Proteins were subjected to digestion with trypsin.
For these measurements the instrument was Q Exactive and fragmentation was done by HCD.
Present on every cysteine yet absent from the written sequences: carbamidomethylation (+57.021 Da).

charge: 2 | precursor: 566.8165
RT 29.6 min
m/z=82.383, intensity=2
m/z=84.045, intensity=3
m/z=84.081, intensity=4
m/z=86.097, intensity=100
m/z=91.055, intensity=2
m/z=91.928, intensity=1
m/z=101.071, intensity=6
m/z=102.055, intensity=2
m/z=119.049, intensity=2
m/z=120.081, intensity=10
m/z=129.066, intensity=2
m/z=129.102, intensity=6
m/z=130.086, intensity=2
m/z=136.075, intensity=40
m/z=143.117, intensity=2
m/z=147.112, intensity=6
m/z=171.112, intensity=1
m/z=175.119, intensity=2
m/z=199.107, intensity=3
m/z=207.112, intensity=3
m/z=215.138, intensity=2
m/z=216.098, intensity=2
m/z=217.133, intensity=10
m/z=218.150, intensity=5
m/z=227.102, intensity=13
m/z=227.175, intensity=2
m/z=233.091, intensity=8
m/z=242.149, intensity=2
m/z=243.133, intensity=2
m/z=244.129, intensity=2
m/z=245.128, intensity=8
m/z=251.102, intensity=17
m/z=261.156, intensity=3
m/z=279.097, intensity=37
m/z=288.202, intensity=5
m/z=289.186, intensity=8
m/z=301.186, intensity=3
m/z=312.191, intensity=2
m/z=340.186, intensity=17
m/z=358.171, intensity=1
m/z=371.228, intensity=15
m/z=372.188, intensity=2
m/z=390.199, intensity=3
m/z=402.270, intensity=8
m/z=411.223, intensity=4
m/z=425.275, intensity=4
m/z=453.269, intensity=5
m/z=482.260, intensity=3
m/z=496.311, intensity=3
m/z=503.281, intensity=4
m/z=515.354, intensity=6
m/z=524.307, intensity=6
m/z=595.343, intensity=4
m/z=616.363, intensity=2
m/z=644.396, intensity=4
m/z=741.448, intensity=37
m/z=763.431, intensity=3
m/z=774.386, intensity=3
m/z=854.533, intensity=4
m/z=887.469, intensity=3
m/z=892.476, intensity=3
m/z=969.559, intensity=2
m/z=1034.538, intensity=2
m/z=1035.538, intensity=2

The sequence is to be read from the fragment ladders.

Since the precursor at m/z 566.8165 has charge 2+, its neutral mass is 1131.618 Da.

y series | from C-terminus | start H2O + H+ (19.018):
y1 147.112: +128.094 = K
y2 218.150: +71.038 = A
y3 289.186: +71.036 = A
y4 402.270: +113.084 = L/I
y5 515.354: +113.084 = L/I
y6 644.396: +129.042 = E
y7 741.448: +97.052 = P
y8 854.533: +113.085 = L/I
y9 969.559: +115.026 = D
From the end of the y ladder to the whole peptide (MH+): 163.07 = Y

The matching sequence is YDIPEILAAK, which has a calculated mass of 1131.618 Da. Caveat: nothing in these steps tells L from I.

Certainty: confident, 99%
Ions assigned: 84.045 (immonium E-H2O); 84.081 (immonium K-NH3); 86.097 (immonium L/I); 102.055 (immonium E); 129.102 (y1-H2O); 130.086 (y1-NH3); 136.075 (immonium Y); 147.112 (y1); 199.107 (internal PE-CO); 215.138 (internal EI-CO); 218.150 (y2); 227.102 (internal PE); 227.175 (internal IL); 243.133 (internal EI); 251.102 (a2); 279.097 (b2); 289.186 (y3); 340.186 (internal IPE); 371.228 (y7 2+); 402.270 (y4); 453.269 (internal IPEI); 515.354 (y5); 524.307 (internal PEILA); 595.343 (internal PEILAA); 644.396 (y6); 741.448 (y7); 854.533 (y8); 969.559 (y9)